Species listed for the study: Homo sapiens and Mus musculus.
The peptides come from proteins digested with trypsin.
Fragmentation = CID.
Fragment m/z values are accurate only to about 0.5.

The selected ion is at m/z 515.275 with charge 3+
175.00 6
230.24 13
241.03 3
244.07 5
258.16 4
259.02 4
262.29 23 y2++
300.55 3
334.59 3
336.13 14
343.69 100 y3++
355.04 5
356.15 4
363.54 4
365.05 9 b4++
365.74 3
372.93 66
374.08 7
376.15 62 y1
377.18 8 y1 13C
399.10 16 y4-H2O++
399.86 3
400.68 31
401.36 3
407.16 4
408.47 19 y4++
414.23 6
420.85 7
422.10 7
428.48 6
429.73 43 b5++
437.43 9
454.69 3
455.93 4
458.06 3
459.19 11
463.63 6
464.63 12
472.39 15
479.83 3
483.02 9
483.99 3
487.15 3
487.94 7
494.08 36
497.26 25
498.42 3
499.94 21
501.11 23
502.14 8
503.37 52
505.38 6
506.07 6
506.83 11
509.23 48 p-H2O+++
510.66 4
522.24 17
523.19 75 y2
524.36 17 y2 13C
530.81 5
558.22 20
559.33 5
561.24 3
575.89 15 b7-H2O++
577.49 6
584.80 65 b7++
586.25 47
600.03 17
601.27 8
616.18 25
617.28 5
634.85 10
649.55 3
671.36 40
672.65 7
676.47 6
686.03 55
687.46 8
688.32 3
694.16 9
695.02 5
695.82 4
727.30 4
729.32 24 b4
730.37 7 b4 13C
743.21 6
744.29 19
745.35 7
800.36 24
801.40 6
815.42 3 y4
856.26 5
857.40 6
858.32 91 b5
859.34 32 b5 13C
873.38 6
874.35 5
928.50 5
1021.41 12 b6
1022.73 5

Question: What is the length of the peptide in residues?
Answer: Its length is 8 residues.

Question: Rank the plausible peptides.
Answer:
1. [+229.1629]-LEQEEYM[+15.9949]K[+229.1629]: 99%

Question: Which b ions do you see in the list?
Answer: b4, b5, b6 and b7.

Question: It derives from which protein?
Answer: Unconventional myosin-Va (MYO5A, Q9Y4I1, Homo sapiens), residues 472 to 479 (shared; other genes: 5).